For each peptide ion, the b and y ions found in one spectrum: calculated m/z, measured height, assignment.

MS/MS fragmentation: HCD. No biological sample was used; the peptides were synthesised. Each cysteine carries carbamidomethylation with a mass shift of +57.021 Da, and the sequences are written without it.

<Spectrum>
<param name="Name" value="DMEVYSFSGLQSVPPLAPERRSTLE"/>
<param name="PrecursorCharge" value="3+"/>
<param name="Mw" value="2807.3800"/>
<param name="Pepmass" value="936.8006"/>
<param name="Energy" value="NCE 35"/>
<mz>148.060 247.075 376.117 381.217 475.186 494.265 529.783 605.325 634.852 638.249 683.378 725.281 732.912 761.426 776.428 896.999 925.510 969.026 987.522 1042.560 1086.076 1167.608 1217.142 1281.664 1365.749</mz>
<rel_int>4 61 100 1 18 5 5 5 5 3 84 1 7 8 16 7 26 42 1 24 49 61 15 7 4</rel_int>
<assignment>"y1" "b2" "b3" "y6++" "b4" "y8++" "y9++" "y5" "y11++" "b5" "y12++" "b6" "y13++" "y6" "y14++" "y16++" "y17++" "y18++" "y8" "y19++" "y20++" "y21++" "y22++" "y23++" "y12"</assignment>
</Spectrum>

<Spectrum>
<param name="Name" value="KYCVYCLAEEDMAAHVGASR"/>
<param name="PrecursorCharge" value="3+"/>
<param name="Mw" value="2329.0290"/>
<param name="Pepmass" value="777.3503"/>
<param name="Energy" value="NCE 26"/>
<mz>175.119 262.151 292.166 313.672 333.188 349.191 384.709 390.210 450.229 452.196 489.278 507.743 551.265 572.264 626.337 636.786 672.304 697.374 714.328 716.300 728.846 768.411 808.861 817.338 874.359 890.393 899.452 921.386 939.927 970.921 987.443 1014.479 1019.943 1058.480 1078.466 1101.474 1143.521 1272.564 1343.601</mz>
<rel_int>4 6 14 27 5 13 7 58 29 5 41 7 15 14 61 7 21 58 15 30 6 100 26 5 15 38 14 36 26 15 23 25 52 16 5 42 19 8 13</rel_int>
<assignment>"y1" "y2" "b2" "y6++" "y3" "y7++" "y8++" "y4" "y9++" "b3" "y5" "y10++" "b4" "y11++" "y6" "y12++" "y13++" "y7" "b5" "b11++" "y14++" "y8" "y15++" "b13++" "b6" "y16++" "y9" "b15++" "y17++" "b16++" "b7" "y10" "y18++" "b8" "b19++" "y19++" "y11" "y12" "y13"</assignment>
</Spectrum>

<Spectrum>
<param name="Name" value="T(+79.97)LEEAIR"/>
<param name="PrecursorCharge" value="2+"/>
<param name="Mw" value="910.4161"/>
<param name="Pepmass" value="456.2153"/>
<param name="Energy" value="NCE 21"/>
<mz>175.119 288.203 295.105 309.166 359.240 365.708 424.148 488.283 617.325 730.409</mz>
<rel_int>7 6 5 4 13 37 2 44 100 60</rel_int>
<assignment>"y1" "y2" "b2" "y5++" "y3" "y6++" "b3" "y4" "y5" "y6"</assignment>
</Spectrum>

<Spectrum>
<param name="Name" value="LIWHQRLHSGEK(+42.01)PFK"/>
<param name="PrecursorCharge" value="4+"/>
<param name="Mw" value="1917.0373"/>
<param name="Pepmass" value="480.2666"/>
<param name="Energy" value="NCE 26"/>
<mz>147.113 227.175 391.234 417.721 456.918 502.604 509.944 542.812 561.340 564.630 602.325 620.844 679.360 684.873 747.404 753.402 764.413 834.436</mz>
<rel_int>3 5 5 2 2 15 2 2 2 100 30 1 3 9 2 7 4 3</rel_int>
<assignment>"y1" "b2" "y3" "y7++" "y11+++" "y12+++" "b12+++" "b8++" "y4" "y13+++" "y14+++" "y10++" "b11++" "y11++" "y6" "y12++" "b12++" "y7"</assignment>
</Spectrum>

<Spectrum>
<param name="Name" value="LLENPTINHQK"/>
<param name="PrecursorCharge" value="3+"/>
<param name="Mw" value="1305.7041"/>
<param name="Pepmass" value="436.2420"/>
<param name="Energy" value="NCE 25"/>
<mz>147.113 227.175 275.171 320.182 356.218 370.706 412.230 419.233 470.261 476.254 526.273 540.775 567.314 597.317 639.357 668.361 740.405 837.458 951.501</mz>
<rel_int>5 38 6 2 3 2 7 84 6 41 24 100 1 77 20 2 9 40 6</rel_int>
<assignment>"y1" "b2" "y2" "y5++" "b3" "y6++" "y3" "y7++" "b4" "y8++" "y4" "y9++" "b5" "y10++" "y5" "b6" "y6" "y7" "y8"</assignment>
</Spectrum>

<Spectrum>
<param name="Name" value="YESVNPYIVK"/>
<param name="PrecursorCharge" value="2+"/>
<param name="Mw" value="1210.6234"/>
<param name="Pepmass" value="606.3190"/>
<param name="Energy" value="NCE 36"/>
<mz>147.113 246.181 293.113 310.194 359.265 380.145 522.329 593.257 619.381 690.309 733.424 832.493 919.525 1048.567</mz>
<rel_int>28 33 93 2 29 25 9 3 100 4 45 13 70 16</rel_int>
<assignment>"y1" "y2" "b2" "y5++" "y3" "b3" "y4" "b5" "y5" "b6" "y6" "y7" "y8" "y9"</assignment>
</Spectrum>

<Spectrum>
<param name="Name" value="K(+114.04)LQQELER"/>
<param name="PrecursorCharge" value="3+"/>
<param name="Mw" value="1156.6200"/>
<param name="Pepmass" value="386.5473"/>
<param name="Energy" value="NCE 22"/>
<mz>175.119 178.618 209.126 242.648 273.648 304.162 306.677 337.677 356.229 371.198 401.706 417.246 484.288 546.288 612.346 674.347 741.389 802.405</mz>
<rel_int>20 1 7 11 1 48 8 7 51 9 7 100 37 65 22 67 12 3</rel_int>
<assignment>"y1" "b2++" "y3++" "b3++" "y4++" "y2" "b4++" "y5++" "b2" "b5++" "y6++" "y3" "b3" "y4" "b4" "y5" "b5" "y6"</assignment>
</Spectrum>